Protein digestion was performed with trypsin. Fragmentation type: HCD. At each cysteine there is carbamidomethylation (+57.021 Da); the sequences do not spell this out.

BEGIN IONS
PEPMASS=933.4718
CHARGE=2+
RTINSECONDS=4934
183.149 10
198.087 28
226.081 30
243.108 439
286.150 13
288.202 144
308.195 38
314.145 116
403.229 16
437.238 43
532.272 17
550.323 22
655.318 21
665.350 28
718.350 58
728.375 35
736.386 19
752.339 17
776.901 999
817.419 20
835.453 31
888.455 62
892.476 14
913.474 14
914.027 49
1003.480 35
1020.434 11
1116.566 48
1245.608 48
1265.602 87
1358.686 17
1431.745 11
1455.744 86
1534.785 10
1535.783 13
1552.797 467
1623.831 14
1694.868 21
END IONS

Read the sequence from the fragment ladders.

The precursor at m/z 933.4718, charge 2+, has a neutral mass of 1864.929 Da.

y series, C-terminal residue first, counted from water plus a proton (19.018):
y2 288.202: +269.184 = a gap that fits L/I + R (order open)
y3 403.229: +115.027 = D
y4 532.272: +129.043 = E
y5 718.350: +186.078 = W
y6 817.419: +99.069 = V
y7 888.455: +71.036 = A
y8 1003.480: +115.025 = D
y9 1116.566: +113.086 = L/I
y10 1245.608: +129.042 = E
y11 1358.686: +113.078 = L/I
y12 1455.744: +97.058 = P
y13 1552.797: +97.053 = P
y14 1623.831: +71.034 = A
y15 1694.868: +71.037 = A
Step from the final y ion to the whole peptide (MH+): 171.07 = a gap that fits G + N (order open)

b ions in order from the N-terminus, measured from a proton (1.007):
b2 243.108: +242.101 = a gap that fits N + Q (order open)
b3 314.145: +71.037 = A

That gives [gap 171.07]AAPPLELDAVWED[gap 269.184]; these steps do not settle the rest. L = Leu or Ile.

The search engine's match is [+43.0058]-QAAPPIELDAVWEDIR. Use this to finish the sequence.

The gap of 171.07 is [+43.0058]-Q, calculated 171.064.
The gap of 269.184 is IR, calculated 269.185.
Calculated mass 1864.932 Da; observed 1864.929 Da.

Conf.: high
Fragment ions: 226.081: b2-NH3, 243.108: b2, 286.150: a3, 288.202: y2, 308.195: PPI internal, 314.145: b3, 403.229: y3, 437.238: PPIE internal, 532.272: y4, 550.323: PPIEL internal, 665.350: PPIELD internal, 718.350: y5, 728.375: y12 2+, 776.901: y13 2+, 817.419: y6, 888.455: y7, 1003.480: y8, 1116.566: y9, 1245.608: y10, 1358.686: y11, 1455.744: y12, 1534.785: y13-H2O, 1535.783: y13-NH3, 1552.797: y13, 1623.831: y14, 1694.868: y15